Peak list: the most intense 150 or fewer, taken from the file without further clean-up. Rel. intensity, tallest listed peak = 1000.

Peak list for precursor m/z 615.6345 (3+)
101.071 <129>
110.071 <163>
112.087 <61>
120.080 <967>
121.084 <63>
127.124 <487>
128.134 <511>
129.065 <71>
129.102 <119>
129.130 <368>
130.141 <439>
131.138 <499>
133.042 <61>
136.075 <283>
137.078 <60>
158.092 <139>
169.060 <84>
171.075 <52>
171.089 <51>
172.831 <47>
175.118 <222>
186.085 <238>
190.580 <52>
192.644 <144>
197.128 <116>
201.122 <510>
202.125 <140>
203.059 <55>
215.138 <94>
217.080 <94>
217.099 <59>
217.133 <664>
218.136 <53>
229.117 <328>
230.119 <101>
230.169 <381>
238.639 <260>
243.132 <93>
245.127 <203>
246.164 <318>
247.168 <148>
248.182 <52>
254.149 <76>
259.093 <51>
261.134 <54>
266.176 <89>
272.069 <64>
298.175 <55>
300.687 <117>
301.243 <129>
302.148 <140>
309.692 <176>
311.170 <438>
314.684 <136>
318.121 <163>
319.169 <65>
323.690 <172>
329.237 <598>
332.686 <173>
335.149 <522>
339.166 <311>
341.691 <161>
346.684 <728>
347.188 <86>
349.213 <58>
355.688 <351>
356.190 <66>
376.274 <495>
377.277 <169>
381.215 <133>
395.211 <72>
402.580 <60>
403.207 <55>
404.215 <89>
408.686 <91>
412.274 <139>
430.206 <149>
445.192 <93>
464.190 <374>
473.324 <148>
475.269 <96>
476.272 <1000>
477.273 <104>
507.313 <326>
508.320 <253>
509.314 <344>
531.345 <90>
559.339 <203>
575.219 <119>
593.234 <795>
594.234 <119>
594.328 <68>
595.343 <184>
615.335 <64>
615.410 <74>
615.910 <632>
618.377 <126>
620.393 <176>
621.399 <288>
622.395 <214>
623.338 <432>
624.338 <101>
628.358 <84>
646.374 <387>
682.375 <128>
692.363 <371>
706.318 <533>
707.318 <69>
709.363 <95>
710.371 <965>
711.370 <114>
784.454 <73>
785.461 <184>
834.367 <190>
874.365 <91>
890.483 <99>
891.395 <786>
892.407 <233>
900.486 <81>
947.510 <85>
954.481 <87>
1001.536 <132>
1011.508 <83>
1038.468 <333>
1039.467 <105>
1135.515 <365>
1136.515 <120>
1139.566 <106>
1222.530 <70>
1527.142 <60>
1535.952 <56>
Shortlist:
* [TMT6plex]-VM[Oxidation]FSPFGQIEEC[Carbamidomethyl]R | near certain
Explained intensity: 58% | Cleavages seen: 12 of 12
Peak labels:
175.118  y1
335.149  y2
464.190  y3
593.234  y4
706.318  y5
834.367  y6
891.395  y7
1038.468  y8
1135.515  y9
1222.530  y10
329.237  b1
476.272  b2
623.338  b3
710.371  b4
954.481  b6
1011.508  b7
1139.566  b8
158.092  y1-17
318.121  y2-17
575.219  y4-18
408.686  y6-18^2
874.365  y7-17
412.274  b2-64
559.339  b3-64
646.374  b4-64
692.363  b4-18
947.510  b7-64
301.243  a1
595.343  a3
682.375  a4
186.085  int. GQ
215.138  int. IE-28
217.133  int. PF-28
243.132  int. IE
245.127  int. PF
259.093  int. EE
302.148  int. PFG
430.206  int. PFGQ
101.071  imm Q
112.087  imm R-17
120.080  imm F
133.042  imm C(cam)
230.169  cleaved tag
127.124  tag reporter
128.134  tag reporter
129.130  tag reporter
130.141  tag reporter
131.138  tag reporter
121.084  imm F 13C
218.136  int. PF-28 13C
477.273  b2 13C
594.234  y4 13C
624.338  b3 13C
707.318  y5 13C
711.370  b4 13C
1039.467  y8 13C
1136.515  y9 13C

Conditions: This sample is of Gallus gallus origin. Bursa ground in liquid nitrogen, TCA/acetone precipitation, SDS lysis, trypsin digestion, TMT labelling and pooling, high-pH reversed-phase fractionation into 6 fractions; nanoLC (EASY-nLC 1000) Q Exactive Plus DDA. Conditions of this sample: strain: specific-pathogen-free chicken; material: bursa of Fabricius; fraction: 5. Proteolysis: trypsin. Note that the data were acquired on Q Exactive Plus with HCD fragmentation.